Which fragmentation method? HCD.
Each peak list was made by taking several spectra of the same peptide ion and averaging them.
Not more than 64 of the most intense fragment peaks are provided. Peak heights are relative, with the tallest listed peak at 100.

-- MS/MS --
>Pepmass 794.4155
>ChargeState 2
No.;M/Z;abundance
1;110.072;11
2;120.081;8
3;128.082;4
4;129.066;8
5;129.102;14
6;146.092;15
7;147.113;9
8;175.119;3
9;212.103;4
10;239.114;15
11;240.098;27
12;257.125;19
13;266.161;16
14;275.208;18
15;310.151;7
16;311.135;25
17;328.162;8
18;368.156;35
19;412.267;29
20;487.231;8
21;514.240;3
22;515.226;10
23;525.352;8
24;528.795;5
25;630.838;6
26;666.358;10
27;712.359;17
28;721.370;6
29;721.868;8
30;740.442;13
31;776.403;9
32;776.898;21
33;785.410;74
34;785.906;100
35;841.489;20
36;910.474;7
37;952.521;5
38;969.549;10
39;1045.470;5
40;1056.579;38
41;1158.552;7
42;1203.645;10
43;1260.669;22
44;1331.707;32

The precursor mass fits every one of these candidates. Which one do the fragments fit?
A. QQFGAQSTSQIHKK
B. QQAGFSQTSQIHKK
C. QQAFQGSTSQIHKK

Answer: B

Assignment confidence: very strong
Interpreted peaks:
mz,ion
147.113,y1
275.208,y2
412.267,y3
525.352,y4
740.442,y6
841.489,y7
969.549,y8
1056.579,y9
528.795,y9^2+
1203.645,y10
1260.669,y11
630.838,y11^2+
1331.707,y12
666.358,y12^2+
257.125,b2
328.162,b3
721.370,b13^2+
129.102,y1-H2O
952.521,y8-NH3
721.868,y13-NH3^2+
239.114,b2-H2O
240.098,b2-NH3
310.151,b3-H2O
311.135,b3-NH3
368.156,b4-NH3
514.240,b5-H2O
515.226,b5-NH3
1045.470,b10-H2O
1158.552,b11-H2O
712.359,b13-H2O^2+
785.410,prec-H2O^2+
785.906,prec-NH3^2+
129.066,int(AG)
266.161,int(HK)
110.072,immonium H
120.081,immonium F